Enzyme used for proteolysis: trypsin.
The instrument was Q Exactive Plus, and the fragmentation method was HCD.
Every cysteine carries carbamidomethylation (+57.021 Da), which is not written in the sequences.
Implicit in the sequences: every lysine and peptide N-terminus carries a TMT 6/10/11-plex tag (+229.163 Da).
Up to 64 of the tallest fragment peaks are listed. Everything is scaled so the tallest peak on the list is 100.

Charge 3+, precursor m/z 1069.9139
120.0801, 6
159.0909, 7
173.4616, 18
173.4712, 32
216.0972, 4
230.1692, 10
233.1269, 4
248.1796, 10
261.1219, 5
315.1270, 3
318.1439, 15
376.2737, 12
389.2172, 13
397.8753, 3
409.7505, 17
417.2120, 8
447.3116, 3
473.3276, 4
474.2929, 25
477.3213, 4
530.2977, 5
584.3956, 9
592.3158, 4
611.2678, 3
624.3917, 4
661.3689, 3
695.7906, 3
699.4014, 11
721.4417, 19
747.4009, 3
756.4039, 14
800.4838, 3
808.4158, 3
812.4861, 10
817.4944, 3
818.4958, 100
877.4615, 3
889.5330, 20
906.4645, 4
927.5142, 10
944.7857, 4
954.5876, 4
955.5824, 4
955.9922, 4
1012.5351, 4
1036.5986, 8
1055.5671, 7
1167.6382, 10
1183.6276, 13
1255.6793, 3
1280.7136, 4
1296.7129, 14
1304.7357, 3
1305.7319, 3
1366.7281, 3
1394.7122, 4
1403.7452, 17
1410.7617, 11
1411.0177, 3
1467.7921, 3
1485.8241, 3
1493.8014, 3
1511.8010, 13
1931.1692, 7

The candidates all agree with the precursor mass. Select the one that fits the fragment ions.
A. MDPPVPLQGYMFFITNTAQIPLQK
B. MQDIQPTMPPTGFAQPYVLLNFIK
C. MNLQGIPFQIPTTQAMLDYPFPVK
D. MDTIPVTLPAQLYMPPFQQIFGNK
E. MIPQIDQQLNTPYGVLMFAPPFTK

MIPQIDQQLNTPYGVLMFAPPFTK, option E. Matched b and y ions by option: 1 for A, 1 for B, 1 for C, 1 for D and 19 for E.

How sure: near certain
Assigned peaks: 376.2737 is y1 +K; 477.3213 is y2 +T; 624.3917 is y3 +F; 721.4417 is y4 +P; 818.4958 is y5 +P; 409.7505 is y5^2; 889.5330 is y6 +A; 1036.5986 is y7 +F; 1167.6382 is y8 +M; 1280.7136 is y9 +L; 474.2929 is b2 +MI; 699.4014 is b4 +PQ; 812.4861 is b5 +I; 927.5142 is b6 +D; 1055.5671 is b7 +Q; 1183.6276 is b8 +Q; 1296.7129 is b9 +L; 1410.7617 is b10 +N; 1511.8010 is b11 +T; 800.4838 is y5-18; 1493.8014 is b11-18; 216.0972 is internal-NT; 233.1269 is internal-PY-28; 261.1219 is internal-PY; 318.1439 is internal-PYG; 417.2120 is internal-PYGV; 530.2977 is internal-PYGVL; 120.0801 is Imm-F; 230.1692 is whole tag